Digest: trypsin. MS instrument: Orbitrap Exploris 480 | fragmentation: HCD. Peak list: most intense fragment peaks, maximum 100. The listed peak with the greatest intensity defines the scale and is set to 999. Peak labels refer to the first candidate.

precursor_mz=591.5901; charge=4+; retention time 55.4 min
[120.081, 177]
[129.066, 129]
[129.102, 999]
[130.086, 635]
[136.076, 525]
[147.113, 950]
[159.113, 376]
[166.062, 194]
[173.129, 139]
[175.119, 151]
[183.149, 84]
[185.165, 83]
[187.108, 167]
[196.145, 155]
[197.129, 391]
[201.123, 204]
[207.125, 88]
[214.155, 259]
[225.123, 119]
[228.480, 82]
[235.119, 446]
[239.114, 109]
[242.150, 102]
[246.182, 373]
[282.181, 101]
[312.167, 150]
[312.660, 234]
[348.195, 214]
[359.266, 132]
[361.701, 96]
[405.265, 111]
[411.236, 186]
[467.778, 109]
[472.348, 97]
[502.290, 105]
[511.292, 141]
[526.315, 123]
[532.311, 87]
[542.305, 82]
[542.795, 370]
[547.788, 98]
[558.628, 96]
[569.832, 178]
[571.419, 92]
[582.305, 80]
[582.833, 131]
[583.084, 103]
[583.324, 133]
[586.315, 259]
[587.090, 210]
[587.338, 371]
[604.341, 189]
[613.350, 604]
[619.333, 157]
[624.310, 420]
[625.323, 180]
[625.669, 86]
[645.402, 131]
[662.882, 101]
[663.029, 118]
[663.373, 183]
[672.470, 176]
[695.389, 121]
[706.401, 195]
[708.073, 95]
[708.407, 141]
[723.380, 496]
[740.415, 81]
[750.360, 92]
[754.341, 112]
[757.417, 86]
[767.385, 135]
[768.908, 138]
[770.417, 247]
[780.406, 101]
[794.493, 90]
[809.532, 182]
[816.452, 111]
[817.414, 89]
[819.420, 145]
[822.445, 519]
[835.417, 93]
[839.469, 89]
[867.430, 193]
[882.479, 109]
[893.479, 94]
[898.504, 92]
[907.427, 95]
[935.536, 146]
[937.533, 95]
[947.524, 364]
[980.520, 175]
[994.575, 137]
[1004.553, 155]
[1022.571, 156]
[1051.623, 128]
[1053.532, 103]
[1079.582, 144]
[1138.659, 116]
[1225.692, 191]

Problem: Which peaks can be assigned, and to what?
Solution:
ion	m/z
y1-H2O	129.102
y1-NH3	130.086
y1	147.113
internal SV-CO	159.113
internal LS-CO	173.129
internal SV	187.108
internal LS	201.123
a2	214.155
b2-NH3	225.123
internal HT	239.114
b2	242.150
y2	246.182
b5-H2O++	312.167
b5-NH3++	312.660
y3	359.266
b6-H2O++	361.701
y7++	405.265
b7-H2O++	411.236
b8-H2O++	467.778
y4	472.348
b9-H2O++	511.292
y10++	526.315
b10++	569.832
y5	571.419
precursor-H2O++++	587.090
precursor-NH3++++	587.338
b11-H2O++	604.341
b11++	613.350
b5-NH3	624.310
y13++	662.882
y6	672.470
y14++	706.401
y20+++	708.073
y20+++ M+1	708.407
b6-NH3	723.380
b6	740.415
b15-H2O++	768.908
y7	809.532
b7-NH3	822.445
b7	839.469
b8-NH3	935.536
b9-NH3	1022.571
y10	1051.623
b10	1138.659
b11	1225.692

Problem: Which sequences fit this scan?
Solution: QLENRVVLSVSSGGQHTVLLVK
How sure: confident, 99%

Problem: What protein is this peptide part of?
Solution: Regulator of chromosome condensation (RCC1, P18754), residues 395 to 416.

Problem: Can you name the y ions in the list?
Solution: y1, y2, y3, y4, y5, y6, y7, y10, y13, y14 and y20.

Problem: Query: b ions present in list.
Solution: b2, b6, b7, b10 and b11.

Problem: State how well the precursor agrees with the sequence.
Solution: By calculation the m/z is 591.5906, which means an error of -0.8 ppm.